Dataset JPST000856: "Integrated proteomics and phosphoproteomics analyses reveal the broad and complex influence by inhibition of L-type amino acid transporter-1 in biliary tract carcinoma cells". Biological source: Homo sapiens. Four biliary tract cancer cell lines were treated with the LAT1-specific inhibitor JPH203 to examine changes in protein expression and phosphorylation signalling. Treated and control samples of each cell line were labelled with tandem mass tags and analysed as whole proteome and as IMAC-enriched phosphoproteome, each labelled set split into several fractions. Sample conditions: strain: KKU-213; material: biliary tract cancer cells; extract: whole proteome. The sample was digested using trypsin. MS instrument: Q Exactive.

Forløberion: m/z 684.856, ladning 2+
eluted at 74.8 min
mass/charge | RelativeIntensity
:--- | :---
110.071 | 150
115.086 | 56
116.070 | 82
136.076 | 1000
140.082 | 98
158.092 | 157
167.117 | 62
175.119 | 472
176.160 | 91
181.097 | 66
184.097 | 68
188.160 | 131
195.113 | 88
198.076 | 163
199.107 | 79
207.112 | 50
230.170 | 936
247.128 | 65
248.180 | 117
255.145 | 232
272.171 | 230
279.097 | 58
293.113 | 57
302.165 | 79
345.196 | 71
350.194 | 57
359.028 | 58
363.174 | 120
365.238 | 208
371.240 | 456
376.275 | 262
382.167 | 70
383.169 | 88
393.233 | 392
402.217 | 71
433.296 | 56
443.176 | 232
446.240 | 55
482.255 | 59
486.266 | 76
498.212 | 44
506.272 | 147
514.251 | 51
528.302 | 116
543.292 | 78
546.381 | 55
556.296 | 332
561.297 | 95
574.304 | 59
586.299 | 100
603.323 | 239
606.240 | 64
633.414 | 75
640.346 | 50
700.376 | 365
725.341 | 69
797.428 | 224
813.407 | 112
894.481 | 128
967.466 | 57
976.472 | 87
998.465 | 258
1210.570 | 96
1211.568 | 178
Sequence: [TMT6plex]-YYPTEDVPR
Confidence: confident, 99%
Other candidates: none close
Modified residues: a TMT 6/10/11-plex tag on the N-terminus
Monoisotopic mass: 1367.6924 Da
Matched intensity: 54%
Bond coverage: 6 of 8
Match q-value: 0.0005
Protein: Large ribosomal subunit protein eL6 (RPL6, Q02878)
Precursor neutral mass: 1367.697 Da
Order not shown by the fragments: P3-E5
Identified fragments: 175.119 (y1); 272.171 (y2); 371.240 (y3); 486.266 (y4); 813.407 (y7); 976.472 (y8); 393.233 (b1); 556.296 (b2); 998.465 (b6); 158.092 (y1-NH3); 255.145 (y2-NH3); 365.238 (a1); 528.302 (a2); 181.097 (internal PT-H2O); 199.107 (internal PT); 443.176 (internal PTED); 136.076 (Y immonium); 230.170 (cleaved tag)